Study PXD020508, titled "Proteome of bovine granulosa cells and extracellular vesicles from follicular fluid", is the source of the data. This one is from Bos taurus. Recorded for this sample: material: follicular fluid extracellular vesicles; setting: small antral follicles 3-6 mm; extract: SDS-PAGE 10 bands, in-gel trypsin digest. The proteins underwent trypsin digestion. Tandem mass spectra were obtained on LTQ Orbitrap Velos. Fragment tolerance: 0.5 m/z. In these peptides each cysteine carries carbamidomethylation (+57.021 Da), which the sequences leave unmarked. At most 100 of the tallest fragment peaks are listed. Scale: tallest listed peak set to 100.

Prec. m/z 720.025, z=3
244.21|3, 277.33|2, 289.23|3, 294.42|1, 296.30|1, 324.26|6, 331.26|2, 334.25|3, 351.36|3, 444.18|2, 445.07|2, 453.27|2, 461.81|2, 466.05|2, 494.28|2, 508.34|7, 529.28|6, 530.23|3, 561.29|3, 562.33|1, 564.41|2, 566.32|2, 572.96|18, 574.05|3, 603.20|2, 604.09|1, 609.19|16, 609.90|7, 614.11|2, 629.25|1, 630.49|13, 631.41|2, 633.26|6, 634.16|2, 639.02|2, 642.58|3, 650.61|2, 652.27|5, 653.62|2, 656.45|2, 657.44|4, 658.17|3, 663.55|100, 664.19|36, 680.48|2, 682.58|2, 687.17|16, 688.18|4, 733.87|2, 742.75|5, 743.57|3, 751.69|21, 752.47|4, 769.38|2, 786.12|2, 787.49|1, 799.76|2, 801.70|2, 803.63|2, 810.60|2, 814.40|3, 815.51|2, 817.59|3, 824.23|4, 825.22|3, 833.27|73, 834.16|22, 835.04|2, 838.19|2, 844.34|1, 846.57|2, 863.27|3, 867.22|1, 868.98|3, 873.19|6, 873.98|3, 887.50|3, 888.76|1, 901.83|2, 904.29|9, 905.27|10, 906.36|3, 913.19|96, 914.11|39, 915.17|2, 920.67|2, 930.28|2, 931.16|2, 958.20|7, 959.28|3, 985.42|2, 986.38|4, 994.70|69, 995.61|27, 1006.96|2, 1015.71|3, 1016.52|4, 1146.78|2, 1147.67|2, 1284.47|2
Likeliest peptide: GLYCYELDEKAVRPGYPK
Est. probability: 99%
Could also be: none
Modified residues: only the fixed ones
Formula: C98H148N24O29S
Calculated mass: 2157.0565 Da
Bonds covered: 11 of 17
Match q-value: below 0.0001
From protein: Vitronectin (VTN, Q3ZBS7)
Protein's organism: Bos taurus
Fragment assignments: 244.21 [y2]; 334.25 [b3]; 508.34 [y9++]; 561.29 [y5]; 572.96 [y10++]; 609.19 [y15+++]; 630.49 [y11++]; 663.55 [y16+++]; 687.17 [y12++]; 751.69 [y13++]; 833.27 [y14++]; 887.50 [y8]; 904.29 [y15-H2O++ or y15-NH3++]; 913.19 [y15++]; 958.20 [b16++]; 994.70 [y16++]; 1015.71 [y9]